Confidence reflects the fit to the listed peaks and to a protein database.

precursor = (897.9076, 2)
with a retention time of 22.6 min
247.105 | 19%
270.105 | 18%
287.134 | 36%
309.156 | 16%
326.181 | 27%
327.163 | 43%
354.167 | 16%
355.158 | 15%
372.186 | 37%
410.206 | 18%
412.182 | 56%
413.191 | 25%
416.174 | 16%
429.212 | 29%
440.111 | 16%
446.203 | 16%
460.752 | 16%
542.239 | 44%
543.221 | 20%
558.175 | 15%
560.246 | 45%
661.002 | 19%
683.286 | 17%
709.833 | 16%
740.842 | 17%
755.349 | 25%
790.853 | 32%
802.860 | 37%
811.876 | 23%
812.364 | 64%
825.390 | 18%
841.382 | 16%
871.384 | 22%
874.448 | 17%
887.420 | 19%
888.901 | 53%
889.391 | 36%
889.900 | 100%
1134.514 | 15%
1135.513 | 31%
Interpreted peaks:
270.105: y3-NH3
287.134: y3
355.158: b4-NH3
372.186: b4
412.182: b5-NH3
416.174: y4
429.212: b5
542.239: b6-H2O
543.221: b6-NH3
560.246: b6
802.860: b16-H2O++
811.876: b16++
888.901: precursor-H2O++
889.391: precursor-NH3++
1134.514: y11
Assignment: QSGVGMTGEAGRTFENPG, probable
Modifications: none | Elemental formula: C73H115N23O28S | Theoretical neutral mass: 1793.8003 Da | Mass error: +0.2 ppm | Share of listed intensity explained: 43% | Bonds covered: 7 of 17 | Source protein: Dehydrin DHN3 (DHN, A0A1S2Z0P8) | Neutral mass: 1793.801 Da | Order not fixed by the main ion series: Q1-V4, G8-F14, P17-G18

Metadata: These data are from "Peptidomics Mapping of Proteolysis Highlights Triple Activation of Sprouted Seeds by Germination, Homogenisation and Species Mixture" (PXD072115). The study examines how germination, homogenisation of sprouts and co-incubation of homogenates from different species enhance proteolysis of seed proteins. Peptides released from chickpea, lentil, mung bean and broccoli were profiled in soaked seeds, sprouted seeds, and homogenised sprouts incubated alone or mixed with other species. Instrument used: timsTOF Pro.